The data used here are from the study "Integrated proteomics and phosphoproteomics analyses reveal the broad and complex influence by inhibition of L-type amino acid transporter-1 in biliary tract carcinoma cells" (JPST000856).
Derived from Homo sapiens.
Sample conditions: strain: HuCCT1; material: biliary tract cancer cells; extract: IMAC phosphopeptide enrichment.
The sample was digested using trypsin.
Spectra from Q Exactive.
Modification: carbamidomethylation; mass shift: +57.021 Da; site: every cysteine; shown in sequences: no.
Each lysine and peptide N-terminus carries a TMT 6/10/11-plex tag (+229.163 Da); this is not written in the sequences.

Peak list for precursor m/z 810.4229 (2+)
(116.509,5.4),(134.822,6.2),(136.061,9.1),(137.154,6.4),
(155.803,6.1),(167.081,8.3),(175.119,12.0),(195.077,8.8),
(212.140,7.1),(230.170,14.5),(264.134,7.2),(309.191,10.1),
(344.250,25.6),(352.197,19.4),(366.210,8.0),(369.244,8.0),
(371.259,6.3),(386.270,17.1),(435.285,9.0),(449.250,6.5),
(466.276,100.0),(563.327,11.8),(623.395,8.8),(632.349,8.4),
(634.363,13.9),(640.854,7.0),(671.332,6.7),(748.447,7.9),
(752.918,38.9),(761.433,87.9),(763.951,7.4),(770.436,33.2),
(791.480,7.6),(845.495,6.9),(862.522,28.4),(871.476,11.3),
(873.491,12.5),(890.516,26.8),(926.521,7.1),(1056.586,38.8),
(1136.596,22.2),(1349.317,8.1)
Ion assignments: 175.119 = y1, 230.170 = intact tag, 352.197 = y3-NH3, 386.270 = b1, 449.250 = y4-NH3, 466.276 = y4, 563.327 = b3-NH3, 632.349 = y6-H3PO4, 634.363 = b4-NH3, 748.447 = b5, 761.433 = p-H3PO4++, 862.522 = a7, 871.476 = y9-H3PO4, 873.491 = b7-NH3, 890.516 = b7, 1056.586 = b9-H3PO4, 1136.596 = y12-H3PO4
Interpretation: RHGAPAAPS(+79.97)PPPR
Assignment confidence: 0.99
Other contenders: n/a
Mods: phosphorylation on S9
Molecular formula: C65[13C]4H112N22[15N]O20P
Monoisotopic mass: 1618.8296 Da
Error: +1.0 ppm
Share of listed intensity explained: 63%
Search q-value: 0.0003
Protein: TBC1 domain family member 10B (TBC1D10B, Q4KMP7)
Position in protein: 14-26
Organism: Homo sapiens
Order not shown by the fragments: H2-P5, P8-S9